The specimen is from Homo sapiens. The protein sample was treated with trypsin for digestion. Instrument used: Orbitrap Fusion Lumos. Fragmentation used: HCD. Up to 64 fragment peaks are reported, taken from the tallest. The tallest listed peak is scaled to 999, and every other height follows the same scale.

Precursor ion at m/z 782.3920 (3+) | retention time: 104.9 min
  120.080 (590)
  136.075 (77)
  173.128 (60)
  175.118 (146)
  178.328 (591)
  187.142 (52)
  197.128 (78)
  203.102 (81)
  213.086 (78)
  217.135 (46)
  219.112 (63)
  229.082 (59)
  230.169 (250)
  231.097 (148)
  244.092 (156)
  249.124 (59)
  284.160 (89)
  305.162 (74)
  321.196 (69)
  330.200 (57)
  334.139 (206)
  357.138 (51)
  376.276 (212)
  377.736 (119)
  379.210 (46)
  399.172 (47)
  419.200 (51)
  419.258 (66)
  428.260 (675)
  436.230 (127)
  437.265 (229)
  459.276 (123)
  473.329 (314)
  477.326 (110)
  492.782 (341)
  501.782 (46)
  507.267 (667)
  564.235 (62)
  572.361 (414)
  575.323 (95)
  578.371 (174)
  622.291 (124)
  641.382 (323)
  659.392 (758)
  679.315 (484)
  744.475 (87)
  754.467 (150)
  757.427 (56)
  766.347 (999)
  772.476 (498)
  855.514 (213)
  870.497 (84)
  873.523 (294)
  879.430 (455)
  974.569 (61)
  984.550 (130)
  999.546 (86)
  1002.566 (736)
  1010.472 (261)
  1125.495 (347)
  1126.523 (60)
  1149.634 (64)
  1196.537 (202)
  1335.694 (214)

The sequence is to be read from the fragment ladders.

A precursor at m/z 782.3920 with charge 3+ means a neutral mass of 2344.154 Da.

With water plus a proton (19.018) as the starting point, the y ladder from the C-terminus reads:
y1 175.118: +156.100 = R
y3 379.210: +204.092 = possibly F + G (order not shown)
y4 436.230: +57.020 = G
y5 507.267: +71.037 = A
y6 622.291: +115.024 = a gap consistent with D
y7 679.315: +57.024 = G
y8 766.347: +87.032 = S
y9 879.430: +113.083 = L/I
y10 1010.472: +131.042 = M
y11 1125.495: +115.023 = D
y12 1196.537: +71.042 = A
Remainder from the last y ion to MH+: 1148.62 = a gap, not read here

We read the b series from the N-terminus, starting from a proton (1.007):
b? 459.276: +458.269 = possibly Q + T, after taking off the terminal +229.16 (order not shown)
b? 572.361: +113.085 = L/I
b? 659.392: +87.031 = S
b? 772.476: +113.084 = L/I
b? 873.523: +101.047 = T
b? 1002.566: +129.043 = E
b? 1149.634: +147.068 = F
b? 1335.694: +186.060 = possibly W, or A + D, or E + G (order not shown)

Sequence with mass gaps: <458.269>LSLTEFADMLSG<115.024>AG<204.092>R. L is written for L/I.

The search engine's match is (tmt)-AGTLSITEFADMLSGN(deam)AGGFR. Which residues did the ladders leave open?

458.269 = (tmt)-AGT (calculated 458.269)
115.024 = N(deam) (calculated 115.027)
204.092 = GF (calculated 204.090)
Its calculated mass is 2344.157 Da, and the precursor gives 2344.154.

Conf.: confident
Interpreted peaks: y1 +R (175.12) | y3 +GF (379.21) | y4 +G (436.23) | y5 +A (507.27) | y6 +N(deam) (622.29) | y7 +G (679.32) | y8 +S (766.35) | y9 +L (879.43) | y10 +M (1010.47) | y11 +D (1125.50) | y12 +A (1196.54) | b3 +(tmt)-AGT (459.28) | b4 +L (572.36) | b5 +S (659.39) | b6 +I (772.48) | b7 +T (873.52) | b8 +E (1002.57) | b9 +F (1149.63) | b11 +AD (1335.69) | y2-NH3 (305.16) | y4-NH3 (419.20) | b5-H2O (641.38) | b6-H2O (754.47) | b7-H2O (855.51) | b8-H2O (984.55) | a8 (974.57) | internal TE-CO (203.10) | internal TE-H2O (213.09) | internal FA (219.11) | internal TE (231.10) | internal GN(deam)A (244.09) | internal FAD (334.14) | Imm-F (120.08) | whole tag (230.17)